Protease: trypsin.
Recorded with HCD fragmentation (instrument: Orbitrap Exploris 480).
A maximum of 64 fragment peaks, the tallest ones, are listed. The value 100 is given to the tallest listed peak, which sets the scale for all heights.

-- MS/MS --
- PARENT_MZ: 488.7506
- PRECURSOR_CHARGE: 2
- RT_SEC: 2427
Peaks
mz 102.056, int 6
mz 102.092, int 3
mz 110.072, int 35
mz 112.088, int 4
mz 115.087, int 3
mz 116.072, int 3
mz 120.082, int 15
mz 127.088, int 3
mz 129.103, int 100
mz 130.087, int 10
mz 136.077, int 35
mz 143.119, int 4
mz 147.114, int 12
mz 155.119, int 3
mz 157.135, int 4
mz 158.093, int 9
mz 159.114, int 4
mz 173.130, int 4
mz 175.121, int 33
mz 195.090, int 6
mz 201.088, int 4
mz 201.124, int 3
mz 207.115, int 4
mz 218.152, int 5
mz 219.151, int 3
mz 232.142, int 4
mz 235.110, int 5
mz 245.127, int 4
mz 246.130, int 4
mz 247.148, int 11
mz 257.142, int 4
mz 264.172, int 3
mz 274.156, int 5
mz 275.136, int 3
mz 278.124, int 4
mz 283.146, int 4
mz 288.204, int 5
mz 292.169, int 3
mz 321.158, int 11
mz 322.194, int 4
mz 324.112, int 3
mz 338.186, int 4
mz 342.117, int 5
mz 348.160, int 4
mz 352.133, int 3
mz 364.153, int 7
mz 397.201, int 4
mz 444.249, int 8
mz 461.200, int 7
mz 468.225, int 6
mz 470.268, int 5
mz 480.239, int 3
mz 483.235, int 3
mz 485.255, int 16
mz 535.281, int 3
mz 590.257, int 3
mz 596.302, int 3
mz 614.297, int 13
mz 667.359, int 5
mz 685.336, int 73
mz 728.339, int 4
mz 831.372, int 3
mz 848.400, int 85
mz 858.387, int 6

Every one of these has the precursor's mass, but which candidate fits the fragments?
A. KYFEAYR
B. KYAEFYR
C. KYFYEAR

Choice B, KYAEFYR. Count the b and y ions that match: 5 for A, 7 for B and 4 for C.

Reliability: very high, 99%
Matched peaks: Imm-E (102.056), Imm-R-NH3 (112.088), Imm-F (120.082), Imm-Y (136.077), y1-NH3 (158.093), y1 (175.121), internal AE (201.088), internal YA-CO (207.115), internal YA (235.110), a2 (264.172), b2-H2O (274.156), b2 (292.169), y2-NH3 (321.158), y2 (338.186), internal AEF (348.160), internal YAE (364.153), y3-NH3 (468.225), p-NH3++ (480.239), y3 (485.255), y4 (614.297), y5 (685.336), y6-NH3 (831.372), y6 (848.400)